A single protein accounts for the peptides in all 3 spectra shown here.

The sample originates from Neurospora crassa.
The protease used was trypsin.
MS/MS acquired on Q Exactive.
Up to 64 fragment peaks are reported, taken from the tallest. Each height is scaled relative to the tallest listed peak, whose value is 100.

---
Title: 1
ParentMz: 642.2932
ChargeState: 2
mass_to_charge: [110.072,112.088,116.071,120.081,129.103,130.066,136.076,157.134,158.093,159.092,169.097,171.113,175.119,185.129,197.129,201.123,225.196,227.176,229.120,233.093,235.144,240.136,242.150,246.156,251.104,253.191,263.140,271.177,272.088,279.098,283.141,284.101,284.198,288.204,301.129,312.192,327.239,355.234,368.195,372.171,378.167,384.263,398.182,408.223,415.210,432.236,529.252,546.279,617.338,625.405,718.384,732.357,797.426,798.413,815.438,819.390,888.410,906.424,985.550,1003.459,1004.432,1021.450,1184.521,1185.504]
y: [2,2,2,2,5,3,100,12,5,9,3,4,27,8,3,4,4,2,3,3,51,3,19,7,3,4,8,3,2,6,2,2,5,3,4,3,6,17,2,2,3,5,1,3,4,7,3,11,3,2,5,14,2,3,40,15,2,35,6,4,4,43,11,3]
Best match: VYDSSWNWAR
Assignment confidence: 99%
Assigned peaks: y1 = 175.119 | y2 = 246.156 | y3 = 432.236 | y4 = 546.279 | y5 = 732.357 | y6 = 819.390 | y7 = 906.424 | y8 = 1021.450 | y9 = 1184.521 | b2 = 263.140 | b3 = 378.167 | y1-17 = 158.093 | y3-17 = 415.210 | y4-17 = 529.252 | y7-18 = 888.410 | y8-17 = 1004.432 | a2 = 235.144 | YD-28 internal = 251.104 | YD internal = 279.098 | WN internal = 301.129 | immonium R-17 = 112.088 | immonium Y = 136.076 | immonium W = 159.092

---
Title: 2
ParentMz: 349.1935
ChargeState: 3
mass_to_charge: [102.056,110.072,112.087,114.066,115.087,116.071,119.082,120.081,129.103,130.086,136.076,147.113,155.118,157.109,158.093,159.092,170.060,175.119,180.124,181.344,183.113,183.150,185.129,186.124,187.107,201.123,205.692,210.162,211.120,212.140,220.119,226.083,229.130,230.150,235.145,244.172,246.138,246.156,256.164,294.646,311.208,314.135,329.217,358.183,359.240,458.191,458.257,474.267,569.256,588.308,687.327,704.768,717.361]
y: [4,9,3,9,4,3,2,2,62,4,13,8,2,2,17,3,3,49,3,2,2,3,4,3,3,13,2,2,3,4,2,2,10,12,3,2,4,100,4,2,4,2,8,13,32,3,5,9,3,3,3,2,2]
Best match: TKVENDLAR
Assignment confidence: 99%
Assigned peaks: y1 = 175.119 | y2 = 246.156 | y3 = 359.240 | y3^2+ = 180.124 | y4 = 474.267 | y5 = 588.308 | y6 = 717.361 | b2 = 230.150 | b3 = 329.217 | b4 = 458.257 | b6 = 687.327 | y1-18 = 157.109 | y1-17 = 158.093 | y2-17 = 229.130 | b2-18 = 212.140 | b3-18 = 311.208 | LA internal = 185.129 | VEND internal = 458.191 | immonium E = 102.056 | immonium R-17 = 112.087

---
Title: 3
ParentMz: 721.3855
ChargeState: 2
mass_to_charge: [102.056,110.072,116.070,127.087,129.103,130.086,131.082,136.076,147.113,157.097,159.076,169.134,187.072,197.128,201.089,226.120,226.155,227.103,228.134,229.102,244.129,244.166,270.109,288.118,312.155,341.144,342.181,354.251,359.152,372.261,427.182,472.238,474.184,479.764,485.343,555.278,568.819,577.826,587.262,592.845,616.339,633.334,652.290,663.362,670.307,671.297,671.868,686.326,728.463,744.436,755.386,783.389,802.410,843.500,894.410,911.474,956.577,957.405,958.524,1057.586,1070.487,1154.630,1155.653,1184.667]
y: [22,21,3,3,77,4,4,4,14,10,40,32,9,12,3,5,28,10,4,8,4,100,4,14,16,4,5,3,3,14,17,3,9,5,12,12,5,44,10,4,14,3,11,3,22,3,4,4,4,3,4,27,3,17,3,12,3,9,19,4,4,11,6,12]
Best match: TGEPVDDKDIKPK
Assignment confidence: 90%
Assigned peaks: y1 = 147.113 | y2 = 244.166 | y3 = 372.261 | y4 = 485.343 | y6 = 728.463 | y7 = 843.500 | y8 = 958.524 | y8^2+ = 479.764 | y9 = 1057.586 | y10 = 1154.630 | y10^2+ = 577.826 | b2 = 159.076 | b3 = 288.118 | b9 = 957.405 | b10 = 1070.487 | y1-18 = 129.103 | y1-17 = 130.086 | y2-18 = 226.155 | y3-18 = 354.251 | y10-18^2+ = 568.819 | y11-18^2+ = 633.334 | b3-18 = 270.109 | a2 = 131.082 | PV-28 internal = 169.134 | GE internal = 187.072 | PV internal = 197.128 | EP internal = 227.103 | DK internal = 244.129 | PVD internal = 312.155 | PVDD internal = 427.182 | DKDI internal = 472.238 | DDKD internal = 474.184 | PVDDK internal = 555.278 | PVDDKD internal = 670.307 | immonium E = 102.056

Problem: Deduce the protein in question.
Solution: Fatty acid synthase subunit alpha (cel-1, V5IMT9).